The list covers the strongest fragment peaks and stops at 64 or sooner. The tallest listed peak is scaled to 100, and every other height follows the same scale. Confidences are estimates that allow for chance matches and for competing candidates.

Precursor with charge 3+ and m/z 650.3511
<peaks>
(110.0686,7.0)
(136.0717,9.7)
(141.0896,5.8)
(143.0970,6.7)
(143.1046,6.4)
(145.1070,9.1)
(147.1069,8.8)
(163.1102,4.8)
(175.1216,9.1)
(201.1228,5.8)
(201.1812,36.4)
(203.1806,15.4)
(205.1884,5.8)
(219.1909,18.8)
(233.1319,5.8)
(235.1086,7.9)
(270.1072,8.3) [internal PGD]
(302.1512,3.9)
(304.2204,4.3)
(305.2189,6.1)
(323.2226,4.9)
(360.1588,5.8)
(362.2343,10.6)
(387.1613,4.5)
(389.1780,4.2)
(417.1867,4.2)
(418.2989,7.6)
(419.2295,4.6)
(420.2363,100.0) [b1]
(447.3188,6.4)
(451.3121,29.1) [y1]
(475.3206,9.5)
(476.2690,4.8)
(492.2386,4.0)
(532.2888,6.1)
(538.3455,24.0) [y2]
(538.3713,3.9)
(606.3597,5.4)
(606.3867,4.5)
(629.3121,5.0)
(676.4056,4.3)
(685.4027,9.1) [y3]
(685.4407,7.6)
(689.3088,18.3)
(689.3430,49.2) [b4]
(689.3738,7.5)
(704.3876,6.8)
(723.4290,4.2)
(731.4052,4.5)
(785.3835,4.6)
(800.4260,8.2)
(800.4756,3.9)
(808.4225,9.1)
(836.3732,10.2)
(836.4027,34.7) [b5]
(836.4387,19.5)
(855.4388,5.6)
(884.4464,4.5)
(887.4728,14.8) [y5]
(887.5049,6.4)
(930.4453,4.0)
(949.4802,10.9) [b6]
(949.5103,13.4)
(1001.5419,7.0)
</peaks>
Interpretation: [+304.2054]-DPGDFLLSDFSK[+304.2054] - 99%
Precursor mass error: -4.5 ppm
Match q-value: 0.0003
Neutral mass: 1948.031 Da

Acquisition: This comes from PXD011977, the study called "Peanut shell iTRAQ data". Sample organism: Arachis hypogaea. Conditions of this sample: run type: fraction series; material: shell; extract: high-pH reversed-phase peptide fraction; itraq channels: mixed treatment conditions. The sample was digested using trypsin. Instrument for these spectra: TripleTOF 5600.